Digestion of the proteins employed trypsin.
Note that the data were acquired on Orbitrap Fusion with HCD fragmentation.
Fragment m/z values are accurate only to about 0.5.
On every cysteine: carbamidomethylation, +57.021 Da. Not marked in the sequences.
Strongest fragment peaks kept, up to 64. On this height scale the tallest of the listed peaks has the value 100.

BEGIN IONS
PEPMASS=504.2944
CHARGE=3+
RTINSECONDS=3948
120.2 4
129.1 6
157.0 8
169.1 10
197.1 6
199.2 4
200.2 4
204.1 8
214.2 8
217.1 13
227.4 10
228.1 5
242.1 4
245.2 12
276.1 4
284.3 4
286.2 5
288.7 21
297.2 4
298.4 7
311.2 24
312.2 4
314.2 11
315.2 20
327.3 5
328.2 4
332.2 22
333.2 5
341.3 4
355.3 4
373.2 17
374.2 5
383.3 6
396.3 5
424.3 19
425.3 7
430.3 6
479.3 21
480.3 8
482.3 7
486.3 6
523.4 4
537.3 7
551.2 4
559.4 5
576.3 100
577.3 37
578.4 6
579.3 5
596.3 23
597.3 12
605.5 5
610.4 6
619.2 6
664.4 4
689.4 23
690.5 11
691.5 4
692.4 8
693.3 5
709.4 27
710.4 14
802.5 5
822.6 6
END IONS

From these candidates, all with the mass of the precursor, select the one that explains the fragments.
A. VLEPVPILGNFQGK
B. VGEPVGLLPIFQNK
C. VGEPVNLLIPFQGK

VGEPVNLLIPFQGK, choice C. A count of matched b and y ions gives 4 for A, 7 for B and 14 for C.

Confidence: 99%
Identified fragments:
y2 204.1
y3 332.2
y4 479.3
y5 576.3
y5^2 288.7
y6 689.4
y7 802.5
b3 286.2
b4 383.3
b5 482.3
b6 596.3
b7 709.4
b8 822.6
y3-H2O 314.2
y3-NH3 315.2
y5-NH3 559.4
imm(F) 120.2
y4 iso1 480.3
y5 iso1 577.3
y6 iso1 690.5
b7 iso1 710.4